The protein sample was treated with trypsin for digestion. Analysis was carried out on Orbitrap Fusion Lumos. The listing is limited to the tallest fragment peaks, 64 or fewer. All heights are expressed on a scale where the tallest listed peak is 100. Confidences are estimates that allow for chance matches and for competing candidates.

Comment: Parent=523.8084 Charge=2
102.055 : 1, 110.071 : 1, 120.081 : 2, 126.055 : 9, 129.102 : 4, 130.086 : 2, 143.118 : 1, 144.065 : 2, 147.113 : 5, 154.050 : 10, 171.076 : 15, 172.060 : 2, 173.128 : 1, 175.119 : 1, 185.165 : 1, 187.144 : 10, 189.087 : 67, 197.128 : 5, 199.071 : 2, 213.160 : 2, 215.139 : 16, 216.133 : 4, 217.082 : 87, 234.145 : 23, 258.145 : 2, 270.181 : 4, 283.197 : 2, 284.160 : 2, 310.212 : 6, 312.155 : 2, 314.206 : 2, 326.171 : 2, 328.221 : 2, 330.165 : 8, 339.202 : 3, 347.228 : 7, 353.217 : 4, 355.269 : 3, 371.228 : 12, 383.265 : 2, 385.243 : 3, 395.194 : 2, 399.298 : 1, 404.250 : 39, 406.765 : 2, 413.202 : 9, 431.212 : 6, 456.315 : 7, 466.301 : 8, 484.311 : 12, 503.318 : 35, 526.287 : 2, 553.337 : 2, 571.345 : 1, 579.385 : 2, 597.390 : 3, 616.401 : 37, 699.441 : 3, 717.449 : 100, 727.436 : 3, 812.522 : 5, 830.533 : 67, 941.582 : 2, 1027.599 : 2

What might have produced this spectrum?
SEITLVGISK (0.99)

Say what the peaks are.
147.113 is y1, 234.145 is y2, 347.228 is y3, 404.250 is y4, 503.318 is y5, 616.401 is y6, 717.449 is y7, 830.533 is y8, 217.082 is b2, 330.165 is b3, 431.212 is b4, 129.102 is y1-H2O, 130.086 is y1-NH3, 216.133 is y2-H2O, 699.441 is y7-H2O, 812.522 is y8-H2O, 406.765 is y8-H2O++, 199.071 is b2-H2O, 312.155 is b3-H2O, 413.202 is b4-H2O, 526.287 is b5-H2O, 189.087 is a2, 185.165 is internal LV-CO, 187.144 is internal IT-CO, 197.128 is internal IT-H2O, 213.160 is internal LV, 215.139 is internal IT, 258.145 is internal GIS, 270.181 is internal LVG, 310.212 is internal ITL-H2O, 314.206 is internal TLV, 328.221 is internal ITL, 371.228 is internal TLVG, 383.265 is internal LVGI, 102.055 is immonium E